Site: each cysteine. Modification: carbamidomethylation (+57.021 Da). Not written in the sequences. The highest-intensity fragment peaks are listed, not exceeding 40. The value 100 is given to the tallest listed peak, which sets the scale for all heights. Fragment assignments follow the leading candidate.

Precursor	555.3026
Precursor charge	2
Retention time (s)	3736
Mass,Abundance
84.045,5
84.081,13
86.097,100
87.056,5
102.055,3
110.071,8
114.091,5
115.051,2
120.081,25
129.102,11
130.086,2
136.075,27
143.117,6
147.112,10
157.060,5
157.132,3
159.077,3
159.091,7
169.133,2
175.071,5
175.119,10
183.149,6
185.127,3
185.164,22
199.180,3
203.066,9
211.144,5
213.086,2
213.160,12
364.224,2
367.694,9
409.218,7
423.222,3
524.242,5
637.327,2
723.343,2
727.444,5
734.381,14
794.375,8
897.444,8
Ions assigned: 175.119 [y1], 409.218 [y3], 524.242 [y4], 637.327 [y5], 734.381 [y6], 367.694 [y6²⁺], 897.444 [y7], 213.160 [b2], 185.164 [a2], 183.149 [int(PL-CO)], 211.144 [int(PL)], 86.097 [Imm-L/I], 136.075 [Imm-Y]
Putative peptide: IVYPLDYAR
Estimated confidence: near certain, 99%
Mods: none
Formula: C53H80N12O14
Calculated monoisotopic mass: 1108.5917 Da
Precursor mass error: -0.9 ppm
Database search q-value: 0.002
Protein match: ADP/ATP translocase (PANT1444_LOCUS9932, A0A7S0HHP4)
Neutral mass: 1108.591 Da

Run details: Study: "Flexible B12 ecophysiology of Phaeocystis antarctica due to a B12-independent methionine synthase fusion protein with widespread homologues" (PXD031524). Derived from Phaeocystis antarctica. Tryptic digests of culture proteins; trap and C18 reverse-phase nano-LC (140 min gradient) on a Q Exactive Orbitrap, data-dependent top-10 MS2, label-free. Proteolysis: trypsin. The instrument was Q Exactive.